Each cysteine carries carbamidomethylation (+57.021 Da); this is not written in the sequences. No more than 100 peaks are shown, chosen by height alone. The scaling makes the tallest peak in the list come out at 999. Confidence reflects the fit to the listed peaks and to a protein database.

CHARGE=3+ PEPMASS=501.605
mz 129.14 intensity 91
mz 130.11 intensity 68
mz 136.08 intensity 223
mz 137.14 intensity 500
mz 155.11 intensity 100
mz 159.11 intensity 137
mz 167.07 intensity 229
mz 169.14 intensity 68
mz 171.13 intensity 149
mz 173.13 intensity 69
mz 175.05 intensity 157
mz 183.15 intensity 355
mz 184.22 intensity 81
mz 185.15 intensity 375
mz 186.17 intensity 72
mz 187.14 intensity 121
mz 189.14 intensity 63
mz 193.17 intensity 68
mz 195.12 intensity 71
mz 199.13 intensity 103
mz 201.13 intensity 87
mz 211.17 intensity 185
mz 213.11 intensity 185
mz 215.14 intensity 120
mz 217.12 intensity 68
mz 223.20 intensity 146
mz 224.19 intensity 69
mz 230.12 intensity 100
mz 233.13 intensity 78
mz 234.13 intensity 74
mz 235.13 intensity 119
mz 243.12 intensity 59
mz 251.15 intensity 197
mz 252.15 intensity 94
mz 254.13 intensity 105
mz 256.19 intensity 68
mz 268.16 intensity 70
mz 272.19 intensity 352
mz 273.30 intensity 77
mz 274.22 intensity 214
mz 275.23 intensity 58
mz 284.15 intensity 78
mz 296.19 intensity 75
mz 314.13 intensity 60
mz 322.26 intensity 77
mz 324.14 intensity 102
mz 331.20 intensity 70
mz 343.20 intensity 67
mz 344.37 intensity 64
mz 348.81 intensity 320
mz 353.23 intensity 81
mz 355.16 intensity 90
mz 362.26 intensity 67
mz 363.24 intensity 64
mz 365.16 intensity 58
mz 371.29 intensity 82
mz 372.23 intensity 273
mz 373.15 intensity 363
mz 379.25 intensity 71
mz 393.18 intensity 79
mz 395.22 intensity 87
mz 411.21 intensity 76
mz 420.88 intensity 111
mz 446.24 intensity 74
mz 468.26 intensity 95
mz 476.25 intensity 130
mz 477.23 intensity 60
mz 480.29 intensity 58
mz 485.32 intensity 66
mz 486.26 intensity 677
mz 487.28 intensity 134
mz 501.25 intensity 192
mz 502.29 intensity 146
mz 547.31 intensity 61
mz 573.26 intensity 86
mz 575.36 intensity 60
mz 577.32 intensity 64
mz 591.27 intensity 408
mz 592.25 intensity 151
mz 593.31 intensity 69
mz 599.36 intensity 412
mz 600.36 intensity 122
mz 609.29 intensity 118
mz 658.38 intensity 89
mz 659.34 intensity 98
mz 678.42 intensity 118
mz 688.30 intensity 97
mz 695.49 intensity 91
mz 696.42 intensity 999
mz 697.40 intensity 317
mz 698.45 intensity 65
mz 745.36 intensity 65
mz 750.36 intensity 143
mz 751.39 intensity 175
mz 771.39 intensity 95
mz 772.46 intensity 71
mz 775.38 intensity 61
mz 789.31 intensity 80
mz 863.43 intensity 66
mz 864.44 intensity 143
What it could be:
  EMK(+8)PDPTPLLTSR(+10) | 0.99
Mods: a heavy SILAC label on K3 and a heavy SILAC label on R13
Monoisotopic mass: 1501.7929 Da
Intensity explained: 41%
Cleavages seen: 8 of 12
Protein: Activating signal cointegrator 1 complex subunit 2 (ASCC2, Q9H1I8)
Protein positions: 524-536
Observed mass: 1501.793 Da
Stretches of unproven order: E1-K3, P4-D5, P6-T7
Fragment ions:
  167.07 y1-H2O
  185.15 y1
  187.14 y3^2+
  199.13 b3^2+
  233.13 a2
  254.13 y2-H2O
  272.19 y2
  348.81 y6^2+
  355.16 y3-H2O
  373.15 y3
  395.22 b7-H2O^2+
  468.26 y4-H2O
  476.25 b4-H2O
  486.26 y4
  487.28 y4 M+1
  591.27 b5-H2O
  599.36 y5
  600.36 y5 M+1
  609.29 b5
  688.30 b6-H2O
  696.42 y6
  697.40 y6 M+1

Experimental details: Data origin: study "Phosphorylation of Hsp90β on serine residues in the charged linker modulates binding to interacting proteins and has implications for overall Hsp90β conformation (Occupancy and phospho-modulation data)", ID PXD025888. Sampled organism(s): Homo sapiens. The instrument used was Orbitrap Fusion. Low-resolution MS/MS; allow 0.5 m/z on fragment masses.